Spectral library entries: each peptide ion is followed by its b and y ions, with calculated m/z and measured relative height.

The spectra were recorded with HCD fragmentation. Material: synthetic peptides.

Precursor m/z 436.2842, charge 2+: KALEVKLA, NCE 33
200.1394=200 "b2"
203.1390=680 "y2"
313.2234=120 "b3"
331.2340=520 "y3"
391.7604=320 "b7++"
430.3024=280 "y4"
442.2660=280 "b4"
541.3344=1000 "b5"
559.3450=160 "y5"
669.4294=640 "b6"
672.4291=280 "y6"
743.4662=240 "y7"

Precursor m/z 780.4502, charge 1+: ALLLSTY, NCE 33
182.0812=90 "y1"
185.1284=530 "b2"
283.1288=120 "y2"
298.2125=1000 "b3"
370.1609=50 "y3"
411.2966=80 "b4"
483.2449=20 "y4"
498.3286=30 "b5"
599.3763=10 "b6"

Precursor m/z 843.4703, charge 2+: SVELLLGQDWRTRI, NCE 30
316.1503=667 "b3"
429.2344=667 "b4"
542.3184=333 "b5"
685.8988=667 "y11++"
731.4311=1000 "y5"

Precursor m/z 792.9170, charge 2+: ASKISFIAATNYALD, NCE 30
134.0448=70 "y1"
247.1288=1000 "y2"
287.1714=140 "b3"
318.1660=110 "y3"
400.2554=250 "b4"
409.7422=60 "b8++"
445.2607=110 "b9++"
481.2293=70 "y4"
487.2875=180 "b5"
495.7846=60 "b10++"
552.8060=110 "b11++"
595.2722=40 "y5"
634.3377=770 "b12++"
747.4399=440 "b7"
767.3570=40 "y7"
818.4771=390 "b8"
889.5142=320 "b9"
951.4782=40 "y9"
990.5618=170 "b10"
1104.6047=390 "b11"
1267.6681=230 "b12"
1338.7052=350 "b13"